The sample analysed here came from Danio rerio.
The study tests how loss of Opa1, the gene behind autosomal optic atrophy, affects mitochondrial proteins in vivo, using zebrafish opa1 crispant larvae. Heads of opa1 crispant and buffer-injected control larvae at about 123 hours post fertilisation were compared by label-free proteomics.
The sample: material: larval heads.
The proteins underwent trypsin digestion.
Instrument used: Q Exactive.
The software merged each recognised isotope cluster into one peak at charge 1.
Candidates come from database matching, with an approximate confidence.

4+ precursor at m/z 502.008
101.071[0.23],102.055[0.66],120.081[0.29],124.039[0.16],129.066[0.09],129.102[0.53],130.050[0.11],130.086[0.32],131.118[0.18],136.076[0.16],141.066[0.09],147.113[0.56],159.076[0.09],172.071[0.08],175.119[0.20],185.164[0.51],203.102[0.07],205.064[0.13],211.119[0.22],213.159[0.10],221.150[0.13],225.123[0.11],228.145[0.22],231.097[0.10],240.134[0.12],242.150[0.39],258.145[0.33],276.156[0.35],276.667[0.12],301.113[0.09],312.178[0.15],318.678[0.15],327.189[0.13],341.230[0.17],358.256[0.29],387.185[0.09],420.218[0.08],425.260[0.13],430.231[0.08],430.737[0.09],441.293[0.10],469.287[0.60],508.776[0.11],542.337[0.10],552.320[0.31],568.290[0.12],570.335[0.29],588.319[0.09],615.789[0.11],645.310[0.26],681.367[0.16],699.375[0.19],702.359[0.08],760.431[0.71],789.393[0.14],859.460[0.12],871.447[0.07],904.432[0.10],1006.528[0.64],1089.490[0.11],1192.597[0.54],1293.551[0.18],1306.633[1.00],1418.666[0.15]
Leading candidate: ARLQTENGEFGRQLEEK
Est. probability: 99%
Modifications: none
Chemical formula: C84H137N27O30
Matched intensity: 66%
Backbone bonds with an ion: 12 of 16
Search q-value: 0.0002
Precursor neutral mass: 2004.003 Da
Explained peaks: y11 1306.633, imm E 102.055, y8 1006.528, b4 469.287, y1 147.113, y10 1192.597, y1-H2O 129.102, int LQ 242.150, y2 276.156, y2-H2O 258.145, y1-NH3 130.086, b5-H2O 552.320, b5 570.335, imm F 120.081, y11-NH3 2+ 645.310, imm Q 101.071, b2-NH3 211.119, b2 228.145, b6 699.375, b3 341.230, b6-H2O 681.367, y12-NH3 1418.666, y7 859.460, b5-H2O 2+ 276.667, y9 2+ 568.290, a5 542.337, a4 441.293, int TE 231.097, int ENG 301.113, y3-H2O 387.185, y7 2+ 430.231, int NG 172.071, y3 2+ 203.102